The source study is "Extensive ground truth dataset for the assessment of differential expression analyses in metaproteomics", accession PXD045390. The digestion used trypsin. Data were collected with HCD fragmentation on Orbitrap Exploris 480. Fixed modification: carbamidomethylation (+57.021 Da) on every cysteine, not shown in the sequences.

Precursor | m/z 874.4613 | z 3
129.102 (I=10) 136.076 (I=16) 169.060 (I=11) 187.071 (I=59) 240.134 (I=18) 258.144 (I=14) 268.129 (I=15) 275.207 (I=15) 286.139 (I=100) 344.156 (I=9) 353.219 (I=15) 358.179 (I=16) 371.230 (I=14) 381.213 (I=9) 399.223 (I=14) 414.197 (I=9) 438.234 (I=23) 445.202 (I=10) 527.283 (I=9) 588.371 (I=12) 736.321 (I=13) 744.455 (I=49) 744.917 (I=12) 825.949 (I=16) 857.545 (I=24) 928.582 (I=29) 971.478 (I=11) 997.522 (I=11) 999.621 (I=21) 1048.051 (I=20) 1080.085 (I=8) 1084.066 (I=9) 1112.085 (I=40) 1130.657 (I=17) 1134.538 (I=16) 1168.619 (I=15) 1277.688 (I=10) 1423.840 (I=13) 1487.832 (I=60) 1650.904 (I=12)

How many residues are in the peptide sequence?
The peptide has 25 residues.

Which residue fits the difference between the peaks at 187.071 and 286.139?
The two peaks differ by 99.068; this matches valine (V), residue mass 99.068.

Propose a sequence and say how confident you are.
EGVIGATSQQYPLM(ox)MAALGVEAIKK (confidence 95%)

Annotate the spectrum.
y2 275.21; y5 588.37; y7 744.46; y8 857.55; y9 928.58; y10 999.62; y11 1130.66; y12 1277.69; y14 1487.83; y15 1650.90; y15++ 825.95; y18++ 997.52; y19++ 1048.05; y21++ 1112.09; y22++ 1168.62; b2 187.07; b3 286.14; b4 399.22; b6 527.28; b10 971.48; b11 1134.54; y1-H2O 129.10; y14-CH4SO 1423.84; y21-CH4SO++ 1080.09; b2-H2O 169.06; b3-H2O 268.13; b4-H2O 381.21; b5-H2O 438.23; a3 258.14; a4 371.23; int(SQQ) 344.16; int(PLM(ox)) 358.18; int(TSQQ) 445.20; Imm-Y 136.08

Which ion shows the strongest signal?
Identity of m/z 286.139: b3 - the first 3 residues (EGV), charge 1+.